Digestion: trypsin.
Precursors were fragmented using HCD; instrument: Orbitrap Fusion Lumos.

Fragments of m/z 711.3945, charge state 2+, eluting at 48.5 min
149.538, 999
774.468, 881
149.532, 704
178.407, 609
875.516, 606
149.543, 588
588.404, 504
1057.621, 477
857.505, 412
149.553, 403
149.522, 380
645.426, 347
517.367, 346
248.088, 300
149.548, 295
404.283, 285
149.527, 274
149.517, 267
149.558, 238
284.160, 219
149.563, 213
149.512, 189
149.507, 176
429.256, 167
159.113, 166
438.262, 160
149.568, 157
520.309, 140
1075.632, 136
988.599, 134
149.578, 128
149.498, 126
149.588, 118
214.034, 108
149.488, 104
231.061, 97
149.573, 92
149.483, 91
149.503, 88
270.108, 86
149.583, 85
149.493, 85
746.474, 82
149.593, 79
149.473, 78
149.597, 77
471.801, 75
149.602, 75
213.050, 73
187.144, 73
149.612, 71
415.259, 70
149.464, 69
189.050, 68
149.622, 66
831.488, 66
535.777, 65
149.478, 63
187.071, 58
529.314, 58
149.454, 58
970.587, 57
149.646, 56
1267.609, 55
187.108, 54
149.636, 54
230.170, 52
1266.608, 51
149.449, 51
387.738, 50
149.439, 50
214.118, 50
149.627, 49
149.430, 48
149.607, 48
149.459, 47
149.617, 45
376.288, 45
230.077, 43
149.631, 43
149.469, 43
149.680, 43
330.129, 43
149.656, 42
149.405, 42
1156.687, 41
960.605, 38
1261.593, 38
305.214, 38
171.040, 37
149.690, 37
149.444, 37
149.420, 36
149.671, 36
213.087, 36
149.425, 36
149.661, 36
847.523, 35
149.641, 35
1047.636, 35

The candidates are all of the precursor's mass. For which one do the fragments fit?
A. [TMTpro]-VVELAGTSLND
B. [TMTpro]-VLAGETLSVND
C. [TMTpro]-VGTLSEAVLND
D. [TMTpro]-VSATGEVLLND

Option: B; peptide: [TMTpro]-VLAGETLSVND.

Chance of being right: 99%
Ions assigned: 774.468 is b5, 875.516 is b6, 588.404 is b3, 1057.621 is b8-H2O, 857.505 is b6-H2O, 645.426 is b4, 517.367 is b2, 248.088 is y2, 404.283 is b1, 1075.632 is b8, 988.599 is b7, 231.061 is y2-NH3, 746.474 is a5, 970.587 is b7-H2O, 376.288 is a1, 230.077 is y2-H2O, 330.129 is y3-NH3, 1156.687 is b9-H2O, 960.605 is a7, 305.214 is intact tag, 847.523 is a6, 1047.636 is a8